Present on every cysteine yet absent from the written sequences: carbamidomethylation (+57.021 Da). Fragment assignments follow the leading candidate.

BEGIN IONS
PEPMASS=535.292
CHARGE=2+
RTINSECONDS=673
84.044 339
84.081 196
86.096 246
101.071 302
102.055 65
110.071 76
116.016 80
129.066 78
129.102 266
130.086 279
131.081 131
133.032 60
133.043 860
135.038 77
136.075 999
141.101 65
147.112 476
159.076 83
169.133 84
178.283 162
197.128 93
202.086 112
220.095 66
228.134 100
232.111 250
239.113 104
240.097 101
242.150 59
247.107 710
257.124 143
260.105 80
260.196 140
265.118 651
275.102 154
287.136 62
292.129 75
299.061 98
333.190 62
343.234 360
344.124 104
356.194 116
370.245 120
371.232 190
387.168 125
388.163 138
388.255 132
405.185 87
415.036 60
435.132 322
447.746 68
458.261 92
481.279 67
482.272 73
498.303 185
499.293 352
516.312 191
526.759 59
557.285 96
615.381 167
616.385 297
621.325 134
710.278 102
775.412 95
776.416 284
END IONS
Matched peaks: 84.04 -> Q-NH3 immonium | 84.08 -> K-NH3 immonium | 86.10 -> L/I immonium | 101.07 -> Q immonium | 110.07 -> H immonium | 129.10 -> y1-H2O | 130.09 -> y1-NH3 | 131.08 -> a2 | 147.11 -> y1 | 159.08 -> b2 | 287.14 -> b3 | 333.19 -> y2 | 447.75 -> y7-NH3²⁺ | 557.29 -> y4
Top candidate: SAQLISHWK (confidence 55%)

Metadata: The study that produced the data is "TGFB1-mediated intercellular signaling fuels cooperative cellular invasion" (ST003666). Sampled organism(s): Homo sapiens. Sample conditions: material: conditioned medium; strain: follower subpopulation. The digesting enzyme was trypsin. Acquisition details: instrument Thermo Orbitrap Fusion Lumos Tribrid, fragmentation HCD.